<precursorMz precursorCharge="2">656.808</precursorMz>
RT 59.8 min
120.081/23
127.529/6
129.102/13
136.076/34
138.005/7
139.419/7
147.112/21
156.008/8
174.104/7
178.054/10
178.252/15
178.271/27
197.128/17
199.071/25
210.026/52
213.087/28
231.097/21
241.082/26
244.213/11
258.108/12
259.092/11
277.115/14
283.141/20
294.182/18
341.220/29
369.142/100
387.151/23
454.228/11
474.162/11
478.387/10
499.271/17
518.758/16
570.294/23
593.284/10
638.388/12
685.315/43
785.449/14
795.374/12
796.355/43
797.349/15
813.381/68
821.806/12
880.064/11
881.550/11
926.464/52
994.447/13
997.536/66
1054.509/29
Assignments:
Imm-F 120.081
y1-H2O 129.102
y1 147.112
a2 231.097
b2-H2O 241.082
internal EQ 258.108
b2 259.092
y2 294.182
b3-H2O 369.142
b3 387.151
y8-H2O^2 518.758
y4 570.294
y5 685.315
y6-H2O 795.374
y6-NH3 796.355
y6 813.381
y7 926.464
y8 1054.509
Possible identities:
* EEQIQDEFFK (prob. 99%)
PTMs: none
Molecular formula: C59H85N13O21
Monoisotopic mass: 1311.5983 Da
Precursor neutral mass: 1311.601 Da
Order not fixed by the main ion series: E7-F8

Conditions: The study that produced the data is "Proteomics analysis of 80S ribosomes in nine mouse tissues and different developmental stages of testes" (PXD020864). Sampled organism(s): Mus musculus. Sample details: material: testis; time: adult; extract: 80S ribosome (monosome) proteins. Peptides were produced with trypsin as the protease. Acquisition: HCD on Orbitrap Fusion Lumos.